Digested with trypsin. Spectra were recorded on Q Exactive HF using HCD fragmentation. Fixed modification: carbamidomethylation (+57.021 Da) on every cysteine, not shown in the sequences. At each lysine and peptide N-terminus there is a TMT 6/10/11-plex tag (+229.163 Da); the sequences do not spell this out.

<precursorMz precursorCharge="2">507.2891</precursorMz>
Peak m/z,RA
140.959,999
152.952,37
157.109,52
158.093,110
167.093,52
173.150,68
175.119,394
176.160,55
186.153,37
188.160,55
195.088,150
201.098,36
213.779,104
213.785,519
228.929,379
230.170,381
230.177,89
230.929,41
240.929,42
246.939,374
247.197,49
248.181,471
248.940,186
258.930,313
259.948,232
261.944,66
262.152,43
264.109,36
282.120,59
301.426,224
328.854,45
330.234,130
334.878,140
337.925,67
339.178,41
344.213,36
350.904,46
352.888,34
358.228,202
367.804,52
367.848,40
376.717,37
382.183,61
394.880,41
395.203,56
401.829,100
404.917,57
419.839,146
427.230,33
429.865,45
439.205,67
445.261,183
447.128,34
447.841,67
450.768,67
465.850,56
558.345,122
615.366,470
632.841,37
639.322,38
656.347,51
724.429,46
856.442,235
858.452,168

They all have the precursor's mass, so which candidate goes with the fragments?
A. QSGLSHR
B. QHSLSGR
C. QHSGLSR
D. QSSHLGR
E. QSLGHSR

Candidate E. Per candidate, the matched b and y ions number 5 for A, 3 for B, 5 for C, 4 for D and 8 for E.

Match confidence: very likely
Fragment ions: 615.366 -> b4; 175.119 -> y1; 230.170 -> intact tag; 358.228 -> b1; 445.261 -> b2; 330.234 -> a1; 558.345 -> b3; 158.093 -> y1-NH3; 439.205 -> y4-NH3; 382.183 -> y3-NH3; 282.120 -> int(GHS); 395.203 -> int(SLGH); 157.109 -> y1-H2O; 656.347 -> y6; 262.152 -> y2; 639.322 -> y6-NH3; 376.717 -> b5^2+; 264.109 -> int(GHS-H2O)